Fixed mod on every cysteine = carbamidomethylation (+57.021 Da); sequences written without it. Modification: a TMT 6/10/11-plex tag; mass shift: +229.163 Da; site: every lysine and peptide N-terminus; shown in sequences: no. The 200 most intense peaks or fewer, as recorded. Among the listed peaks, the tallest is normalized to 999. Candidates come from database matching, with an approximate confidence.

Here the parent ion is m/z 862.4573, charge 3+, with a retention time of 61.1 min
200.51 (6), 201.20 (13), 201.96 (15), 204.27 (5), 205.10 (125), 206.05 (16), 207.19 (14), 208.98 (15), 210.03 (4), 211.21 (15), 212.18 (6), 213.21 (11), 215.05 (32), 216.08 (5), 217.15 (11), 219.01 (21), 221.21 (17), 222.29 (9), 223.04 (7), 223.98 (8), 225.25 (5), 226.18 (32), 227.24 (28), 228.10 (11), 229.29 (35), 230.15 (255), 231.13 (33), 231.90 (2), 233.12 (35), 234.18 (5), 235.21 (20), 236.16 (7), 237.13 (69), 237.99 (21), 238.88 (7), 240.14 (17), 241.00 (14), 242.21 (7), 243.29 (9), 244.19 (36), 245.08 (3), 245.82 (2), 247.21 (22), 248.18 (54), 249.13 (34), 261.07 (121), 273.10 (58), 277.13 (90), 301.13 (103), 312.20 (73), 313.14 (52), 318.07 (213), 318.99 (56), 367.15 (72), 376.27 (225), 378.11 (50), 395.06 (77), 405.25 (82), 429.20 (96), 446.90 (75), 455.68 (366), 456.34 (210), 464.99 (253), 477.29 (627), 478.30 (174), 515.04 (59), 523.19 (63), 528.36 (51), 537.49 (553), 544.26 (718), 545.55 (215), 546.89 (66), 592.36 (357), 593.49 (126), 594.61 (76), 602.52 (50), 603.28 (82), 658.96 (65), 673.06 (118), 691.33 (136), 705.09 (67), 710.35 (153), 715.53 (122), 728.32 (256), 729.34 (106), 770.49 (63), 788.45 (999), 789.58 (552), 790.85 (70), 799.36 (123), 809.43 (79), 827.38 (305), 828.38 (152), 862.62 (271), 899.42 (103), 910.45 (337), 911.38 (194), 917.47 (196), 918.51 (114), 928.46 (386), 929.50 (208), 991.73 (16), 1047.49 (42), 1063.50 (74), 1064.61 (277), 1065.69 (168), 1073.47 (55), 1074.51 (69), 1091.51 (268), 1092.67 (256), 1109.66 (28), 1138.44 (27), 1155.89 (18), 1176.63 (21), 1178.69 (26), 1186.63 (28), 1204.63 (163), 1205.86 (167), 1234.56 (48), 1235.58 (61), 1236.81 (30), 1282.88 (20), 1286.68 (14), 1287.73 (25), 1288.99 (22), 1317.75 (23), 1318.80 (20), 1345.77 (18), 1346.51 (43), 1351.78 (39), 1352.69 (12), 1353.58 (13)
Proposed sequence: AQDPSVTYLM[Oxidation]GLFEPVDTK (confidence 0.99)
PTMs: oxidation on M10
Chemical formula: C111[13C]8H187N23[15N]2O36S
Theoretical neutral mass: 2584.3500 Da
Explained intensity: 57%
Backbone bonds with an ion: 15 of 18
Precursor neutral mass: 2584.350 Da
Peak assignments:
* 376.27 = y1 +K
* 477.29 = y2 +T
* 592.36 = y3 +D
* 788.45 = y5 +PV
* 917.47 = y6 +E
* 1064.61 = y7 +F
* 1234.56 = y9 +GL
* 301.13 = b1 +A
* 429.20 = b2 +Q
* 544.26 = b3 +D
* 728.32 = b5 +PS
* 827.38 = b6 +V
* 928.46 = b7 +T
* 1091.51 = b8 +Y
* 1204.63 = b9 +L
* 603.28 = b9^2
* 1351.78 = b10 +M[Oxidation]
* 770.49 = y5-H2O
* 1047.49 = y7-NH3
* 710.35 = b5-H2O
* 809.43 = b6-H2O
* 910.45 = b7-H2O
* 1073.47 = b8-H2O
* 1074.51 = b8-NH3
* 1186.63 = b9-H2O
* 1063.50 = a8
* 691.33 = y4 or y10^2
* 899.42 = b14^2 or y6-H2O
* 478.30 = y2 iso1
* 593.49 = y3 iso1
* 729.34 = b5 iso1
* 789.58 = y5 iso1
* 828.38 = b6 iso1
* 911.38 = b7-H2O iso1
* 918.51 = y6 iso1
* 1065.69 = y7 iso1
* 1352.69 = b10 iso1

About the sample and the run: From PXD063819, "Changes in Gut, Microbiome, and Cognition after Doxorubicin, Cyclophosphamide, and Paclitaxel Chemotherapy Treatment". In terms of species, the sample is from Mus musculus. Proteins were digested with trypsin. Which instrument? Orbitrap Eclipse. Fragments were measured at unit resolution, so match them within 0.5 m/z.